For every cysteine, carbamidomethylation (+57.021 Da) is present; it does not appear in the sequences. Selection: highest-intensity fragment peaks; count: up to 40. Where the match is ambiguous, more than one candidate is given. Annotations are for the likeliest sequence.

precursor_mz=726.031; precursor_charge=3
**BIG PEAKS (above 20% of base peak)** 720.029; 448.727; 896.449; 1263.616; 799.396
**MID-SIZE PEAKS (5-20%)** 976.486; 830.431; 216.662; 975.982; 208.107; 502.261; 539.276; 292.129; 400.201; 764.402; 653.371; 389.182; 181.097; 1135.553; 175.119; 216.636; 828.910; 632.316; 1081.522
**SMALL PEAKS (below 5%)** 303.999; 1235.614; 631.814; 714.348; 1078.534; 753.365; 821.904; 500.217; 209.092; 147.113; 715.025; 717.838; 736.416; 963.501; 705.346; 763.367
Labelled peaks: 175.119 -> y1, 502.261 -> y4, 799.396 -> y7, 400.201 -> y7²⁺, 896.449 -> y8, 448.727 -> y8²⁺, 1081.522 -> y10, 830.431 -> y15²⁺, 975.982 -> y17²⁺, 389.182 -> b3, 821.904 -> y15-NH3²⁺, 208.107 -> b2-H2O, 209.092 -> b2-NH3, 500.217 -> b4-NH3, 753.365 -> b6-NH3, 963.501 -> b8-NH3, 1078.534 -> b9-NH3, 539.276 -> b9-H2O²⁺, 1135.553 -> b10-NH3, 1263.616 -> b11-NH3, 631.814 -> b11-H2O²⁺, 632.316 -> b11-NH3²⁺, 828.910 -> b15-H2O²⁺, 720.029 -> parent-H2O³⁺, 292.129 -> internal-YQ, 976.486 -> y17²⁺ iso1
Suggested sequence: QPYQPRPLDGQPPAEPTER, probability 0.90
PTMs: none | Molecular formula: C95H146N28O31 | Calculated mass: 2175.0709 Da | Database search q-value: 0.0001 | Stretches of unproven order: Q1-P2, P5-D9, G10-Q11, P13-E15, P16-E18

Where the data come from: Sample source (organism): Bos taurus. Experimental condition: material: testes parenchyma. Digestion of the proteins employed trypsin. The instrument was Q Exactive, and the fragmentation method was HCD.